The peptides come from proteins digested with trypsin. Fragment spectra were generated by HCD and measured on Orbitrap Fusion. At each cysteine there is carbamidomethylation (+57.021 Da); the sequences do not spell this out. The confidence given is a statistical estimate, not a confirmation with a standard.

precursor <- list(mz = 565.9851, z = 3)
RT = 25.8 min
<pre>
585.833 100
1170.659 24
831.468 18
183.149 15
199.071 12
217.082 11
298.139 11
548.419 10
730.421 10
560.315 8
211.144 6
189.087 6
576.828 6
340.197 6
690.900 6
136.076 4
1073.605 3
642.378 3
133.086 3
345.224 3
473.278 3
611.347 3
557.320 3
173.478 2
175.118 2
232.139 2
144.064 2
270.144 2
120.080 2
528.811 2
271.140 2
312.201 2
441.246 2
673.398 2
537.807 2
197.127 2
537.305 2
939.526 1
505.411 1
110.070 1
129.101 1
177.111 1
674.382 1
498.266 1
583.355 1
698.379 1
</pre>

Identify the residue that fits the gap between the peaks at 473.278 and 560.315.
The difference is 87.037, which corresponds to serine (S), residue mass 87.032.

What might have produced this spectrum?
DTVPIPK[+114.0429]TGLSQLGR
Certainty: almost certain

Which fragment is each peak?
175.118 = y1+, 183.149 = internal PI-CO, 189.087 = a2+, 197.127 = internal VP, 199.071 = b2-H2O+, 211.144 = internal PI, 217.082 = b2+, 232.139 = y2+, 298.139 = b3-H2O+, 312.201 = internal PK[+114.0429]-CO, 340.197 = internal PK[+114.0429], 345.224 = y3+, 441.246 = internal PK[+114.0429]T, 473.278 = y4+, 498.266 = internal PK[+114.0429]TG, 537.305 = y9++, 537.807 = y9++ isotope, 560.315 = y5+, 576.828 = y10-H2O++, 585.833 = y10++, 611.347 = internal PK[+114.0429]TGL, 642.378 = y11++, 673.398 = y6+, 690.900 = y12++, 698.379 = internal PK[+114.0429]TGLS, 730.421 = y7+, 831.468 = y8+, 1073.605 = y9+, 1170.659 = y10+

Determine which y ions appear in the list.
y1, y2, y3, y4, y5, y6, y7, y8, y9, y10, y11 and y12.

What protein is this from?
Phosphoenolpyruvate carboxykinase, cytosolic [GTP] (Pck1, Q9Z2V4), residues 101 to 115.